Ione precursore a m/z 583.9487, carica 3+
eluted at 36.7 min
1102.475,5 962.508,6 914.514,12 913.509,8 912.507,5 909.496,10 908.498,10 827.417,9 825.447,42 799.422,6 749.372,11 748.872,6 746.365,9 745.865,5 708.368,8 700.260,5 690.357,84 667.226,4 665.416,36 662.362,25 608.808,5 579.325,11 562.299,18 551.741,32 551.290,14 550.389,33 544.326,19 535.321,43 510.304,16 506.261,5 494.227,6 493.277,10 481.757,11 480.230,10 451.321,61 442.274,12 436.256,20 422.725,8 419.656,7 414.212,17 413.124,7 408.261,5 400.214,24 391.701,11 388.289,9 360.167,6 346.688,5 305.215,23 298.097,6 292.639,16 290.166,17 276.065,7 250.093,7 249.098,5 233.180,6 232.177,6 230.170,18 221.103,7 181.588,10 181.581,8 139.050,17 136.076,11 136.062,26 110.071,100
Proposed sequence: [TMTpro]-MGS[Phospho]QHC[Carbamidomethyl]DVK[TMTpro] (very high, 99%)
Mods: a TMTpro tag on the N-terminus, phosphorylation on S3, carbamidomethylation on C6 and a TMTpro tag on K9
Molecular formula: C57[13C]14H119N16[15N]4O24PS2
Precursor error: +0.4 ppm
Explained intensity: 55%
Bonds covered: 7 of 8
Protein: Uncharacterized protein (PF3D7_0802400, Q8IAM4)
Species: Plasmodium falciparum
Measured neutral mass: 1748.824 Da
Residues whose order the peaks leave open: S3-Q4
Peak assignments:
- 110.071: immonium H
- 276.065: int C[Carbamidomethyl]D
- 298.097: int HC[Carbamidomethyl]
- 305.215: intact tag
- 408.261: a1
- 413.124: int HC[Carbamidomethyl]D
- 414.212: b5-98^2
- 436.256: b1
- 451.321: y1
- 481.757: y5^2
- 493.277: b2
- 494.227: b6-98^2
- 550.389: y2
- 551.290: p-98^3
- 551.741: b7-98^2
- 562.299: b3-98
- 608.808: y8-98^2
- 665.416: y3
- 690.357: b4-98
- 825.447: y4
- 827.417: b5-98
- 962.508: y5
- 1102.475: b7-98

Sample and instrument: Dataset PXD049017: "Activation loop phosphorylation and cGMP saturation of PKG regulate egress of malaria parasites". The sample was obtained from Plasmodium falciparum 3D7. Experimental condition: strain: 3D7; material: schizonts; treatment: compound 2 for 2 h then washout for 15 min; extract: phosphopeptides (SMOAC TiO2 and Fe-NTA), high pH reversed-phase fraction; tmt mix: PKG-GFP control, pkg T695A and pkg T695E lines (rapamycin treated), 3 biological x 2 technical replicates; fraction: 4. Digestion enzyme: trypsin. Instrument and fragmentation method: Orbitrap Eclipse, HCD.